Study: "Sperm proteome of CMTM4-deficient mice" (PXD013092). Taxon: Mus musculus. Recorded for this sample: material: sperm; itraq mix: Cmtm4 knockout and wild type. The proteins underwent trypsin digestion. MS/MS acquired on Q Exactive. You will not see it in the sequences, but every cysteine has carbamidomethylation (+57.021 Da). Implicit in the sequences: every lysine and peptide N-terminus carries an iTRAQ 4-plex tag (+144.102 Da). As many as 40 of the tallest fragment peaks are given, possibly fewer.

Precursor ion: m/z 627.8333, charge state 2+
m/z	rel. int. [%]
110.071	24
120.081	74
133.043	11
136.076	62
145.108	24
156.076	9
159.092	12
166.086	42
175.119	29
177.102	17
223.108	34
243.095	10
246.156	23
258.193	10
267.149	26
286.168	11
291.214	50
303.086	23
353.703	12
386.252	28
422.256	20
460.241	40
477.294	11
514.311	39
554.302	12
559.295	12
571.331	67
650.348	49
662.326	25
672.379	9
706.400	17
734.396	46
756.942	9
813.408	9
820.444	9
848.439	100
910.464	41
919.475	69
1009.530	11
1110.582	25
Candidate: LQQGYNAIGF (near certain, 99%)
Modifications: only the fixed ones | Precursor mass error: -0.5 ppm | Explained intensity: 55% | Cleavages seen: 9 of 9 | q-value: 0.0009 | Protein match: Palmitoyl-protein thioesterase 1 (Ppt1, O88531) | Protein positions: 105-114 | Species: Mus musculus | Observed mass: 1253.652 Da | Peptide ends: one end was not made by the enzyme | Order taken from the database: none
Fragment ions:
F immonium 120.08
Y immonium 136.08
tag ion 145.11
y1 166.09
y2 223.11
b1 258.19
b2 386.25
b3 514.31
b4-NH3 554.30
b4 571.33
a5 706.40
b5 734.40
a6 820.44
b6 848.44
b7 919.48